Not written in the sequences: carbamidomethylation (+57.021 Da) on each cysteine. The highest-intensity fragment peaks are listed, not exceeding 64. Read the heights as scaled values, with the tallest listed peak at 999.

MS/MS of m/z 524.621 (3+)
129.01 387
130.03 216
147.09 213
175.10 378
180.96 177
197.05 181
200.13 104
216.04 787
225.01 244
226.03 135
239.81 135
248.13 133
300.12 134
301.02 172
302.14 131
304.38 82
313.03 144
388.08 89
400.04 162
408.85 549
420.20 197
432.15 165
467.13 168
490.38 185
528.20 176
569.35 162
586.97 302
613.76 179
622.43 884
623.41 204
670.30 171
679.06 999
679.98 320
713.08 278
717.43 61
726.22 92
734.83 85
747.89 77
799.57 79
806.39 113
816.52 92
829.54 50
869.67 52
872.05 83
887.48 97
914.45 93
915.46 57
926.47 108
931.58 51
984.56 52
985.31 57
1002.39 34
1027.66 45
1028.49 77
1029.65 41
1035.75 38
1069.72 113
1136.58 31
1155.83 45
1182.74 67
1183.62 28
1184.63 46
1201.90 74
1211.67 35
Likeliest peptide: SQLAQLDEVKRER
Conf.: almost certain, 99%
Elemental formula: C65H114N22O23; Bonds covered: 8 of 12; Organism: Danio rerio
What each peak is: y1+ = 175.10 | b2+ = 216.04 | a3+ = 301.02 | b4+ = 400.04 | y6++ = 408.85 | b5+ = 528.20 | y9++ = 586.97 | y10++ = 622.43 | y11++ = 679.06 | y6+ = 816.52 | y7-NH3+ = 914.45 | y7-NH3+ iso1 = 915.46 | y7+ = 931.58 | b9+ = 984.56

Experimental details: Species: Danio rerio. Proteolytic enzyme: trypsin. For these measurements the instrument was LTQ Orbitrap and fragmentation was done by HCD. Expect fragment mass errors of up to 0.5 m/z.